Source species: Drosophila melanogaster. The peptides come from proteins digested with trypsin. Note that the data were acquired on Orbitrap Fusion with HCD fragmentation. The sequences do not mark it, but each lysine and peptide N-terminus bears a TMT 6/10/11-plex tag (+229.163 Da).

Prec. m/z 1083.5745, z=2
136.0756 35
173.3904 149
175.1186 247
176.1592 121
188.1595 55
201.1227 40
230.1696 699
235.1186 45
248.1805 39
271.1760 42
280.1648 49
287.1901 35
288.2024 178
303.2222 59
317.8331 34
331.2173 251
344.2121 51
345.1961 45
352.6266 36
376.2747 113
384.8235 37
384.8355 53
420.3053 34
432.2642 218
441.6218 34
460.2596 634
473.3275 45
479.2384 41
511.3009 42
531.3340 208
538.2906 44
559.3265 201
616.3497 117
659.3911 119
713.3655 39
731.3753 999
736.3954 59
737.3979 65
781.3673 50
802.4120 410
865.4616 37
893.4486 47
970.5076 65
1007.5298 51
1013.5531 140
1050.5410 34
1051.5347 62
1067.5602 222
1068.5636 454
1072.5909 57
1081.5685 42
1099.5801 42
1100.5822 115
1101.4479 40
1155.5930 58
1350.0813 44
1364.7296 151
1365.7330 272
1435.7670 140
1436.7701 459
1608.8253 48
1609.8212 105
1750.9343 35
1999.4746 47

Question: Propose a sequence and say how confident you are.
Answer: TEVGDAPISPPHFTAELR (secure)

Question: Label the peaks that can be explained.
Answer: y1 (175.1186), internal-IS (201.1227), cleaved tag (230.1696), internal-PH (235.1186), y2-NH3 (271.1760), y2 (288.2024), a1 (303.2222), b1 (331.2173), a2 (432.2642), b2 (460.2596), internal-PPHF (479.2384), a3 (531.3340), b3 (559.3265), b4 (616.3497), b5-H2O (713.3655), b5 (731.3753), y6 (736.3954), b6 (802.4120), y8 (970.5076), y9-NH3 (1050.5410), y9 (1067.5602), b9-H2O (1081.5685), b9 (1099.5801), y12 (1364.7296), y13 (1435.7670)

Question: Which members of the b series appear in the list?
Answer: b1, b2, b3, b4, b5, b6 and b9.